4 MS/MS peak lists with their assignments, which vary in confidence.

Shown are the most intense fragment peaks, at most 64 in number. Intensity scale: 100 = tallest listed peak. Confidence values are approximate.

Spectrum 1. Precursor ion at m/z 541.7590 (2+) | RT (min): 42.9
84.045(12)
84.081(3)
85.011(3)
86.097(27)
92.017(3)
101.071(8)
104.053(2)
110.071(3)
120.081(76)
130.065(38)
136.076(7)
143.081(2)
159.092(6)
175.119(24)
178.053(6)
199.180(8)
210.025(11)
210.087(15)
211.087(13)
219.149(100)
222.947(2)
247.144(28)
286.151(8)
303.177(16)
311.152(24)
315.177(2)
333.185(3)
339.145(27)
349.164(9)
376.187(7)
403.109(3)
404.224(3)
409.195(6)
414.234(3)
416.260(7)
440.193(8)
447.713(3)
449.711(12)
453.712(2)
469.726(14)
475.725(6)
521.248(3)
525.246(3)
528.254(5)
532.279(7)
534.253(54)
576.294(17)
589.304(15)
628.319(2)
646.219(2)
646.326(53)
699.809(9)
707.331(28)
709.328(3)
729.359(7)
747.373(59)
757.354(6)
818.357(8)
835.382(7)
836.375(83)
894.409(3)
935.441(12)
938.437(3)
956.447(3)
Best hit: FVQ(+0.98)MC(+57.02)IQR
Estimated probability: 99%
Fragment ions:
| m/z | ion |
|---|---|
| 84.045 | Imm-Q-17 |
| 86.097 | Imm-L/I |
| 101.071 | Imm-Q |
| 104.053 | Imm-M |
| 120.081 | Imm-F |
| 175.119 | y1 |
| 219.149 | a2 |
| 247.144 | b2 |
| 286.151 | y2-17 |
| 303.177 | y2 |
| 376.187 | b3 |
| 416.260 | y3 |
| 576.294 | y4 |
| 707.331 | y5 |
| 836.375 | y6 |
| 935.441 | y7 |

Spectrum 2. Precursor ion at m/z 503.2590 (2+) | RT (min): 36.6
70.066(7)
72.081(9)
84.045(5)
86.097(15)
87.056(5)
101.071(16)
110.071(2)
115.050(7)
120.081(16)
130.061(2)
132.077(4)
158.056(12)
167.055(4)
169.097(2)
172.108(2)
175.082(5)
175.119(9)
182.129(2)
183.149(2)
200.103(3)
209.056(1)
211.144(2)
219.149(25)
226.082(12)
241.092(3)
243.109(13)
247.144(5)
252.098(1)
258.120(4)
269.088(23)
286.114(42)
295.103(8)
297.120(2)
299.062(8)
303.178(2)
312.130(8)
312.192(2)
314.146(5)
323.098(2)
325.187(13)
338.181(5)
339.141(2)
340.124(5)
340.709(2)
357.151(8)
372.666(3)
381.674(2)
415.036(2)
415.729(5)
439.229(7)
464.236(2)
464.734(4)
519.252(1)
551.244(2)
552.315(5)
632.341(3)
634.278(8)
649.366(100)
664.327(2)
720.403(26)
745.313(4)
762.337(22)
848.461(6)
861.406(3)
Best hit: (+43.01)-NQAPLTYR
Estimated probability: 80%
Fragment ions:
| m/z | ion |
|---|---|
| 70.066 | Imm-P |
| 84.045 | Imm-Q-17 |
| 86.097 | Imm-L/I |
| 87.056 | Imm-N |
| 101.071 | Imm-Q |
| 130.061 | a1 |
| 158.056 | b1 |
| 169.097 | int(AP) |
| 172.108 | int(QA-28) |
| 175.119 | y1 |
| 183.149 | int(PL-28) |
| 200.103 | int(QA) |
| 211.144 | int(PL) |
| 258.120 | a2 |
| 269.088 | b2-17 |
| 286.114 | b2 |
| 312.192 | int(PLT) |
| 325.187 | y5^2+ |
| 338.181 | y2 |
| 339.141 | b3-18 |
| 340.124 | b3-17 |
| 357.151 | b3 |
| 415.729 | y7-18^2+ |
| 439.229 | y3 |
| 552.315 | y4 |
| 632.341 | y5-17 |
| 649.366 | y5 |
| 720.403 | y6 |
| 848.461 | y7 |

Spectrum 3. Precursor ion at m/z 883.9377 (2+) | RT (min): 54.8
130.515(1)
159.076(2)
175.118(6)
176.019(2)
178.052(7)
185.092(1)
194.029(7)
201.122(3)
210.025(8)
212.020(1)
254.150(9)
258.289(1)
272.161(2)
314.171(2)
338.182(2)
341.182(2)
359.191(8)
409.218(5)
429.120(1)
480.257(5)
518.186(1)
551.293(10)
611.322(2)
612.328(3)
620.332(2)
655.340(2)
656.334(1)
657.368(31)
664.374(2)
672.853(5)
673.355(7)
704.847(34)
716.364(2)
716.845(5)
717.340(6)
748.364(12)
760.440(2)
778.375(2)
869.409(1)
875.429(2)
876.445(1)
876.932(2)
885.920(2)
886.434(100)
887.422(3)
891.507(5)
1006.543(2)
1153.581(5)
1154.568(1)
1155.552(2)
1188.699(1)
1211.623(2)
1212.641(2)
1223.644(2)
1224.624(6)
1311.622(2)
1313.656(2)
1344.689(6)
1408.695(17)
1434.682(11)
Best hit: GTLSPSAM(+15.99)DNLIAAAYR
Estimated probability: 99%
Fragment ions:
| m/z | ion |
|---|---|
| 159.076 | b2 |
| 175.118 | y1 |
| 254.150 | b3-18 |
| 272.161 | b3 |
| 338.182 | y2 |
| 341.182 | b4-18 |
| 359.191 | b4 |
| 409.218 | y3 |
| 480.257 | y4 |
| 551.293 | y5 |
| 656.334 | y12^2+ |
| 664.374 | y6 |
| 672.853 | y13-64^2+ |
| 673.355 | y13-64^2+ isotope |
| 704.847 | y13^2+ |
| 716.364 | y14-64^2+ |
| 748.364 | y14^2+ |
| 760.440 | y7-17 |
| 875.429 | parent-17^2+ |
| 891.507 | y8 |
| 1006.543 | y9 |
| 1153.581 | y10 |
| 1224.624 | y11 |
| 1311.622 | y12 |
| 1344.689 | y13-64 |
| 1408.695 | y13 |

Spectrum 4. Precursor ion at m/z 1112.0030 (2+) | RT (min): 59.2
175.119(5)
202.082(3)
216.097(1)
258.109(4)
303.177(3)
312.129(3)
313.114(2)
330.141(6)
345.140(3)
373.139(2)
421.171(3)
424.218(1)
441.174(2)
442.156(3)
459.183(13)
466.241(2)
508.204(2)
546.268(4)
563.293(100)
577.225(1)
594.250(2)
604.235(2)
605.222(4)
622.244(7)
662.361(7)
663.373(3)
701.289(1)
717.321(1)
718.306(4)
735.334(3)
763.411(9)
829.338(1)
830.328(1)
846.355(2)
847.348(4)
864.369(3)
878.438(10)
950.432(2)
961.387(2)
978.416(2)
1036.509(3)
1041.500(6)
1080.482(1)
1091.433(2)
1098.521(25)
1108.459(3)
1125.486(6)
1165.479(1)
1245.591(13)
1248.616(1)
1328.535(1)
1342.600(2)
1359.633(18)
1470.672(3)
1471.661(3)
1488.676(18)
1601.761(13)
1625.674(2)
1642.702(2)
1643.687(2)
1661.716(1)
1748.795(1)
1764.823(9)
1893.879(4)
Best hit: NSQEYLENFGYDTVPYQR
Estimated probability: 99%
Fragment ions:
| m/z | ion |
|---|---|
| 175.119 | y1 |
| 202.082 | b2 |
| 216.097 | int(SQ) |
| 258.109 | int(QE) |
| 303.177 | y2 |
| 312.129 | b3-18 |
| 313.114 | b3-17 |
| 330.141 | b3 |
| 345.140 | int(SQE) |
| 421.171 | int(QEY) |
| 441.174 | b4-18 |
| 442.156 | b4-17 |
| 459.183 | b4 |
| 466.241 | y3 |
| 508.204 | int(SQEY) |
| 546.268 | y4-17 |
| 563.293 | y4 |
| 594.250 | a5 |
| 604.235 | b5-18 |
| 605.222 | b5-17 |
| 622.244 | b5 |
| 662.361 | y5 |
| 717.321 | b6-18 |
| 718.306 | b6-17 |
| 735.334 | b6 |
| 763.411 | y6 |
| 846.355 | b7-18 |
| 847.348 | b7-17 |
| 864.369 | b7 |
| 878.438 | y7 |
| 961.387 | b8-17 |
| 978.416 | b8 |
| 1041.500 | y8 |
| 1098.521 | y9 |
| 1108.459 | b9-17 |
| 1125.486 | b9 |
| 1165.479 | b10-17 |
| 1245.591 | y10 |
| 1328.535 | b11-17 |
| 1342.600 | y11-17 |
| 1359.633 | y11 |
| 1470.672 | y12-18 |
| 1471.661 | y12-17 |
| 1488.676 | y12 |
| 1601.761 | y13 |
| 1642.702 | b14-18 |
| 1643.687 | b14-17 |
| 1764.823 | y14 |
| 1893.879 | y15 |

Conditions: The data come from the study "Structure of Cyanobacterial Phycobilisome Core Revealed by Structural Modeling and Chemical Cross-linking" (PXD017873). Sample: Synechocystis sp. PCC 6803 substr. GT-S. Sample details: treatment: BS3 chemical cross-linking. The enzyme used for digestion was trypsin. Spectra from Q Exactive HF.